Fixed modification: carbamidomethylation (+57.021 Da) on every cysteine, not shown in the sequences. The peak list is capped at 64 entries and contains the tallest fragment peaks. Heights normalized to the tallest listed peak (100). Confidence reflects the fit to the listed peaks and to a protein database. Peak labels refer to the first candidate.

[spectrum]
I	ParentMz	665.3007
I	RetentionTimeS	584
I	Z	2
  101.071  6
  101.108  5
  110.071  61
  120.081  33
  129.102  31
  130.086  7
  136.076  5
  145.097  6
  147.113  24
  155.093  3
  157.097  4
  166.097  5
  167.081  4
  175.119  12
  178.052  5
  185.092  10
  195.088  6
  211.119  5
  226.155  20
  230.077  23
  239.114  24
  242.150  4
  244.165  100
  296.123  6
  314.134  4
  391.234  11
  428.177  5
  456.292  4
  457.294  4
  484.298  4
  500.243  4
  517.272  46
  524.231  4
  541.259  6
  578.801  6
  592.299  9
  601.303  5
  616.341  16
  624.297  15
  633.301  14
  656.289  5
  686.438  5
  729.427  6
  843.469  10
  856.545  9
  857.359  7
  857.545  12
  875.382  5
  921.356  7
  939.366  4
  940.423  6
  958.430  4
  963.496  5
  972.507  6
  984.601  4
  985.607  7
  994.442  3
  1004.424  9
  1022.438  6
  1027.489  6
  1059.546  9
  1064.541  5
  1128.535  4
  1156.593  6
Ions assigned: {"y2": 244.165, "H immonium": 110.071, "F immonium": 120.081, "y1-H2O": 129.102, "b2": 239.114, "y1": 147.113, "y2-H2O": 226.155, "prec-CH4SO²⁺": 633.301, "y3": 391.234, "b8-H2O": 921.356, "y1-NH3": 130.086, "b9-CH4SO": 1022.438, "y9-CH4SO": 1027.489, "a2": 211.119, "K immonium": 101.108, "y10-CH4SO": 1128.535, "b8": 939.366}
Proposed sequence: HTM(+15.99)M(+15.99)FSATFPK
Assignment confidence: 90%
Formula: C59H88N14O17S2
Calculated monoisotopic mass: 1328.5893 Da
Precursor mass error: -1.9 ppm
Explained intensity: 51%
Observed mass: 1328.587 Da

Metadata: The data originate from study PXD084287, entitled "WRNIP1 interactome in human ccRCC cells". Sample: Homo sapiens. Recorded for this sample: strain: 786-O; material: cell lysate immunoprecipitate; health: clear cell renal cell carcinoma; treatment: MG132; time: 6 h; extract: anti-WRNIP1 immunoprecipitation. The proteins had been digested by trypsin. Acquisition: HCD on Q Exactive HF.